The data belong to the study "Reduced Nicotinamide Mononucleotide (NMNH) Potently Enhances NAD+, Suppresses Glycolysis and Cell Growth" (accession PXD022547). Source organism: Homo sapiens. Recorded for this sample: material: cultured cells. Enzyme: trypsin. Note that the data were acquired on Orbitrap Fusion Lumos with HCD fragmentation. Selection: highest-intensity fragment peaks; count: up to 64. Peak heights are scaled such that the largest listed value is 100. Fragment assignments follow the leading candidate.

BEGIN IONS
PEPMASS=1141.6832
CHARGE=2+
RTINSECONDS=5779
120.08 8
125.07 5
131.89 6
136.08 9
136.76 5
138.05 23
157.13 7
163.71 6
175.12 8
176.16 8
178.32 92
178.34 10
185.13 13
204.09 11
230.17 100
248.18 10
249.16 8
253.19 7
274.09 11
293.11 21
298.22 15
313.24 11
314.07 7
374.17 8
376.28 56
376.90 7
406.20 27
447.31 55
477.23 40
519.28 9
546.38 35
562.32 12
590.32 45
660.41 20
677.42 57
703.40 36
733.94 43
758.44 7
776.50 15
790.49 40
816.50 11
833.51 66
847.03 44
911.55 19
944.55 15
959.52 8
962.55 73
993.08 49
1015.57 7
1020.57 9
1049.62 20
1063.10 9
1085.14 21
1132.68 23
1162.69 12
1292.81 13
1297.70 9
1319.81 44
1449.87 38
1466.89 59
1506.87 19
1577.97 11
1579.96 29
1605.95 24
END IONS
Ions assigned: 376.28 -> y1 +K[+229.1629]; 447.31 -> y2 +A; 546.38 -> y3 +V; 677.42 -> y4 +M; 776.50 -> y5 +V; 833.51 -> y6 +G; 962.55 -> y7 +E; 1319.81 -> y8 +K[+229.1629]; 660.41 -> y8^2+; 1466.89 -> y9 +F; 733.94 -> y9^2+; 1579.96 -> y10 +L; 790.49 -> y10^2+; 847.03 -> y11^2+ +L; 911.55 -> y12^2+ +E; 993.08 -> y13^2+ +Y; 1049.62 -> y14^2+ +I; 1085.14 -> y15^2+ +A; 185.13 -> b2 +IA; 298.22 -> b3 +I; 590.32 -> b5 +YE; 703.40 -> b6 +L; 816.50 -> b7 +L; 1449.87 -> b10 +FK[+229.1629]E; 1506.87 -> b11 +G; 1605.95 -> b12 +V; 944.55 -> y7-18; 157.13 -> a2; 562.32 -> a5; 1132.68 -> p-18^2+; 293.11 -> int YE; 406.20 -> int IYE; 477.23 -> int AIYE; 519.28 -> int IYEL; 120.08 -> imm(F); 136.08 -> imm(Y); 230.17 -> intact tag
Hits:
1. IAIYELLFK[+229.1629]EGVMVAK[+229.1629] 0.99
Calculated monoisotopic mass: 2281.3525 Da
From protein: Small ribosomal subunit protein eS10 (RPS10, P46783)
Position in protein: 9-24
Taxon: Homo sapiens
Observed mass: 2281.352 Da
Residues the ladder does not order: none